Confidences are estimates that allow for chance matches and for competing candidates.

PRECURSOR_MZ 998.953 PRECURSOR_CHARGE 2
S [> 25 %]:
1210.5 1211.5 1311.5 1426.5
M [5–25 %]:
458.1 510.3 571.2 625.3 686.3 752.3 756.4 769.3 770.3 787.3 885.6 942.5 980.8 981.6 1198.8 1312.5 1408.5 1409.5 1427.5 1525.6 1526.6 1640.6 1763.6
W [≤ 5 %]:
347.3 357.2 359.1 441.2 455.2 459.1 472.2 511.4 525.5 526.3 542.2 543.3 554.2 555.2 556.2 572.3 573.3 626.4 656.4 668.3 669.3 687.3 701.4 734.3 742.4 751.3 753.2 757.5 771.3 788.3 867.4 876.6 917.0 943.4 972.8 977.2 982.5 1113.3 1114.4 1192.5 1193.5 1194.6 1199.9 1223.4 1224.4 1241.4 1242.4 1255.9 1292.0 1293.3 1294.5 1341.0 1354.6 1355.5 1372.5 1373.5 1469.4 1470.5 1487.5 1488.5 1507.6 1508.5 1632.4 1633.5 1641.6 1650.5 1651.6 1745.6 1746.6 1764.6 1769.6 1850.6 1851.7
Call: INEDVDTPNGWMDYLSK
Estimated confidence: 99%
Elemental formula: C87H129N21O31S
Theoretical neutral mass: 1995.8884 Da
Matched intensity: 84%
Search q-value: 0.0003
Assigned peaks:
| m/z | ion |
|---|---|
| 347.3 | y_3 |
| 510.3 | y_4 |
| 625.3 | y_5 |
| 756.4 | y_6 |
| 942.5 | y_7 |
| 1113.3 | y_9 |
| 1210.5 | y_10 |
| 1311.5 | y_11 |
| 1426.5 | y_12 |
| 1525.6 | y_13 |
| 1640.6 | y_14 |
| 885.6 | y_15²⁺ |
| 472.2 | b_4 |
| 571.2 | b_5 |
| 686.3 | b_6 |
| 787.3 | b_7 |
| 1241.4 | b_11 |
| 1372.5 | b_12 |
| 1487.5 | b_13 |
| 1650.5 | b_14 |
| 1763.6 | b_15 |
| 1850.6 | b_16 |
| 1192.5 | y_10-H2O |
| 1193.5 | y_10-NH3 |
| 1294.5 | y_11-NH3 |
| 1408.5 | y_12-H2O |
| 1507.6 | y_13-H2O |
| 554.2 | b_5-NH3 |
| 669.3 | b_6-NH3 |
| 769.3 | b_7-H2O |
| 1223.4 | b_11-H2O |
| 1224.4 | b_11-NH3 |
| 1355.5 | b_12-NH3 |
| 1633.5 | b_14-NH3 |
| 1745.6 | b_15-H2O |
| 1746.6 | b_15-NH3 |
| 543.3 | a_5 |
| 981.6 | y_8-H2O or b_9-NH3 |
| 511.4 | y_4 13C |
| 572.3 | b_5 13C |
| 626.4 | y_5 13C |
| 687.3 | b_6 13C |
| 757.5 | y_6 13C |
| 788.3 | b_7 13C |
| 943.4 | y_7 13C |
| 1114.4 | y_9 13C |
| 1194.6 | y_10-NH3 13C |
| 1211.5 | y_10 13C |
| 1242.4 | b_11 13C |
| 1312.5 | y_11 13C |
| 1373.5 | b_12 13C |
| 1427.5 | y_12 13C |
| 1488.5 | b_13 13C |
| 1508.5 | y_13-H2O 13C |
| 1526.6 | y_13 13C |
| 1641.6 | y_14 13C |
| 1651.6 | b_14 13C |
| 1764.6 | b_15 13C |
| 1851.7 | b_16 13C |

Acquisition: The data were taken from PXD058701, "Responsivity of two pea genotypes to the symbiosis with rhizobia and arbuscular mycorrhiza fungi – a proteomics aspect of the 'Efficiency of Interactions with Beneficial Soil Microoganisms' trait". Sample from Lathyrus oleraceus. Sample details: strain: k-3358 (low responsive); material: root; treatment: non-inoculated control; time: 4 weeks growth; medium: non-sterile soil. Proteins were digested with trypsin. The peptide ions were fragmented by CID; the mass spectrometer was LTQ Orbitrap. MS2 resolution: low (0.5 m/z tolerance).